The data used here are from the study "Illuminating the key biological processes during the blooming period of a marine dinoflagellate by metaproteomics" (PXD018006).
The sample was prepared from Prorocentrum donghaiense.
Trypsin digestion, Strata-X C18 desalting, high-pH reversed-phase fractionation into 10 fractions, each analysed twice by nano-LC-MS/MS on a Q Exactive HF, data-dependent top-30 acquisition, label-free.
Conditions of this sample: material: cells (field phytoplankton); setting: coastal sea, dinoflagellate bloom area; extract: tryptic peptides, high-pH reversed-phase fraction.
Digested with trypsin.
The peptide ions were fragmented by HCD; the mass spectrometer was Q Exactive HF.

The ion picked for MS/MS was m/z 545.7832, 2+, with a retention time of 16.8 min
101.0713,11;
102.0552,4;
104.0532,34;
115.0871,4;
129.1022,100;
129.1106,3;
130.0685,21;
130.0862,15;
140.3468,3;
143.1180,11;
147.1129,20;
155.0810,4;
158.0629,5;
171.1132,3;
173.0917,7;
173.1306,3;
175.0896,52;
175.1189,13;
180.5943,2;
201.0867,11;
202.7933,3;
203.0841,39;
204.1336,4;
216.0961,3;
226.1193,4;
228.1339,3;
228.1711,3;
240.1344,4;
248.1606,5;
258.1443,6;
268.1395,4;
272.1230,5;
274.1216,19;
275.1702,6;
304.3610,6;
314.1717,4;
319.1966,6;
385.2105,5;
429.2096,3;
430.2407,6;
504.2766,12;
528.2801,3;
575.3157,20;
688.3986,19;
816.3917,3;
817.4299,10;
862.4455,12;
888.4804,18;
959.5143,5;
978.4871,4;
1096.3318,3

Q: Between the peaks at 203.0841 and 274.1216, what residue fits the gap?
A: The interval measures 71.0375 and matches alanine (A), residue mass 71.0371.

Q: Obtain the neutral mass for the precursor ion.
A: The expression (m/z − 1.00728) × 2 evaluates to 1089.552 Da.

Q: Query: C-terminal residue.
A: Lysine (K)

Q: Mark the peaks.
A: 101.0713 (imm Q), 102.0552 (imm E), 104.0532 (imm M), 129.1022 (y1-H2O+), 130.0862 (y1-NH3+), 147.1129 (y1+), 155.0810 (int AT-H2O), 173.0917 (int AT), 175.0896 (a2+), 201.0867 (int AE), 203.0841 (b2+), 258.1443 (y2-NH3+), 272.1230 (int AAE), 274.1216 (b3+), 275.1702 (y2+), 314.1717 (int AEL), 385.2105 (int AAEL), 429.2096 (int ATQQ), 504.2766 (y4+), 575.3157 (y5+), 688.3986 (y6+), 816.3917 (b8+), 888.4804 (y8+), 959.5143 (y9+)

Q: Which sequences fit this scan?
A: MAAELATQQK - 99%

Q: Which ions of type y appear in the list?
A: y1, y2, y4, y5, y6, y8 and y9.